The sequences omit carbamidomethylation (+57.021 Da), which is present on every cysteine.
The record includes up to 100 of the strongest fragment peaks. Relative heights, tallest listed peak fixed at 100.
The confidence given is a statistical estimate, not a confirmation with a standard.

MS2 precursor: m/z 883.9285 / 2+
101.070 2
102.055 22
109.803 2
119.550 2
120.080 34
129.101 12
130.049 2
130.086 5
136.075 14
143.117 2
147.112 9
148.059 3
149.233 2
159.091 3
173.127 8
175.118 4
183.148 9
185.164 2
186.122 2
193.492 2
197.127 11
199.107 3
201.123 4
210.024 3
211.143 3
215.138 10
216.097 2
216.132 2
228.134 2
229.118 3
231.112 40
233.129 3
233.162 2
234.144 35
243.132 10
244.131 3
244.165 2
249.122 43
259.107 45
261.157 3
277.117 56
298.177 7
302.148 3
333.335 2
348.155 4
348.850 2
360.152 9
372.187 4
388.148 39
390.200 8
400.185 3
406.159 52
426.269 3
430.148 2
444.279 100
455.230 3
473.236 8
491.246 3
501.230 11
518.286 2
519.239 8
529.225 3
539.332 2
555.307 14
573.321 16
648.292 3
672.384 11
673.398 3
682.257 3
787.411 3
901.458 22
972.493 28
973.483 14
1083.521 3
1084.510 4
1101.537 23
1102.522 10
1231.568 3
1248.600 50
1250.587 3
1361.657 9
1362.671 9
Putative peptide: EFEIFEANDVEPISK, 99%
Mods: none; Theoretical neutral mass: 1765.8410 Da; Precursor mass error: +0.8 ppm; Matched intensity: 78%; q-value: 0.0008; From protein: Serine/threonine-protein kinase pakH (pakH-1, Q556S2); Location: 72-86; Organism: Dictyostelium discoideum; Neutral mass: 1765.842 Da; Stretches of unproven order: E1-F2, P12-I13
Annotation: 147.112: y(1); 234.144: y(2); 444.279: y(4); 573.321: y(5); 672.384: y(6); 787.411: y(7); 901.458: y(8); 972.493: y(9); 1101.537: y(10); 1248.600: y(11); 277.117: b(2); 406.159: b(3); 519.239: b(4); 129.101: y(1)-H2O; 130.086: y(1)-NH3; 216.132: y(2)-H2O; 426.269: y(4)-H2O; 555.307: y(5)-H2O; 1083.521: y(10)-H2O; 1084.510: y(10)-NH3; 1231.568: y(11)-NH3; 259.107: b(2)-H2O; 388.148: b(3)-H2O; 501.230: b(4)-H2O; 648.292: b(5)-H2O; 102.055: a(1); 249.122: a(2); 491.246: a(4); 173.127: internal-IS-CO; 183.148: internal-PI-CO; 201.123: internal-IS; 211.143: internal-PI; 215.138: internal-EI-CO; 229.118: internal-VE; 233.162: internal-IF-CO; 243.132: internal-EI; 261.157: internal-IF; 298.177: internal-PIS; 348.155: internal-FEA; 372.187: internal-FEI-H2O; 390.200: internal-FEI; 120.080: immonium F

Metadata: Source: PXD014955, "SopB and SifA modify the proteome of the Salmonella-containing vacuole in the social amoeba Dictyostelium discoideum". The study's record names Dictyostelium discoideum and Salmonella enterica subsp. enterica serovar Typhimurium str. 14028S. Sample conditions: fraction: gel slice 5. The digest was prepared with trypsin. How were the spectra acquired? On Q Exactive, using HCD.